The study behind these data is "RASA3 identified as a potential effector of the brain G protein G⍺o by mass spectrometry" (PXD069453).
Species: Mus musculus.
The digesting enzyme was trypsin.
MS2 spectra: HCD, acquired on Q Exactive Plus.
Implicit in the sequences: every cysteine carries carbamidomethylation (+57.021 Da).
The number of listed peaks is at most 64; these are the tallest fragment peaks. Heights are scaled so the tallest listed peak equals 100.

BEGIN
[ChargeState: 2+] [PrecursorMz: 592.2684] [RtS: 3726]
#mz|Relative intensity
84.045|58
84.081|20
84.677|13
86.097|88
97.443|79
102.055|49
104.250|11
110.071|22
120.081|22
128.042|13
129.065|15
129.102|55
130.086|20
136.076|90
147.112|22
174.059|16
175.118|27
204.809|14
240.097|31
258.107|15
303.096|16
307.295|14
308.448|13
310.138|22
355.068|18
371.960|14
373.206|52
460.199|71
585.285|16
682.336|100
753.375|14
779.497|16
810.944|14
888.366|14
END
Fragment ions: y1 (147.112), y3 (373.206), y5 (585.285), y6 (682.336), y7 (753.375), b1 (174.059), b2 (303.096), y1-H2O (129.102), y1-NH3 (130.086), int(PPD) (310.138), Imm-E-H2O (84.045), Imm-K-NH3 (84.081), Imm-E (102.055)
ID: [+42.0106]-MEQAPPDPEK
Reliability: very high, 99%
Precursor mass error: -0.4 ppm
Intensity explained: 43%
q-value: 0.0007
Observed mass: 1182.522 Da
Residues the ladder does not order: P6-D7, P8-E9